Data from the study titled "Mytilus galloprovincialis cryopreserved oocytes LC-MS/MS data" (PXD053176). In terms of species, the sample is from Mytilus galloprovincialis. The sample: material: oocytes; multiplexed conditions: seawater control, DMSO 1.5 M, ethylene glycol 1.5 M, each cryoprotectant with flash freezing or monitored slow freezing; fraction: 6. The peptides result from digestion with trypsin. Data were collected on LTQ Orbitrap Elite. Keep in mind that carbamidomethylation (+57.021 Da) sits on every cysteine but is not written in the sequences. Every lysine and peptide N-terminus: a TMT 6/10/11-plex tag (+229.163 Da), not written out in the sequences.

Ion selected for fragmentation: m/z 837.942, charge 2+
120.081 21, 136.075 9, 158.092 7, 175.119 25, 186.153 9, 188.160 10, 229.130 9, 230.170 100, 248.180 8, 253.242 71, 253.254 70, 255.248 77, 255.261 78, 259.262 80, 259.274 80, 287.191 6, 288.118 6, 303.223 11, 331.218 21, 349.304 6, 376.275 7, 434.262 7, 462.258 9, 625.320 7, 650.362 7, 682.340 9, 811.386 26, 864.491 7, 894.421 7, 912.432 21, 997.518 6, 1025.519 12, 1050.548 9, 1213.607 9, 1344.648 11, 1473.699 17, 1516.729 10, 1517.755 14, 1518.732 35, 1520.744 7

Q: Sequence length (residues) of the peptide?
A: The peptide has 13 residues.

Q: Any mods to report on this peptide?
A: No, there is none to report.

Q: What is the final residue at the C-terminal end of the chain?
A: R = arginine.

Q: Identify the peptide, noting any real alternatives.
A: TMYGETLVTGFAR, probability 0.99

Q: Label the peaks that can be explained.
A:
- 175.12: y1 +R
- 650.36: y6
- 864.49: y8 +TL
- 1050.55: y10 +GE
- 1213.61: y11 +Y
- 1344.65: y12 +M
- 331.22: b1 +T
- 462.26: b2 +M
- 625.32: b3 +Y
- 682.34: b4 +G
- 811.39: b5 +E
- 912.43: b6 +T
- 1025.52: b7 +L
- 158.09: y1-NH3
- 229.13: y2-NH3
- 894.42: b6-H2O
- 303.22: a1
- 434.26: a2
- 997.52: a7
- 288.12: int(GET)
- 120.08: imm F
- 136.08: imm Y
- 230.17: intact tag

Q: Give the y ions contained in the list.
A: y1, y6, y8, y10, y11 and y12.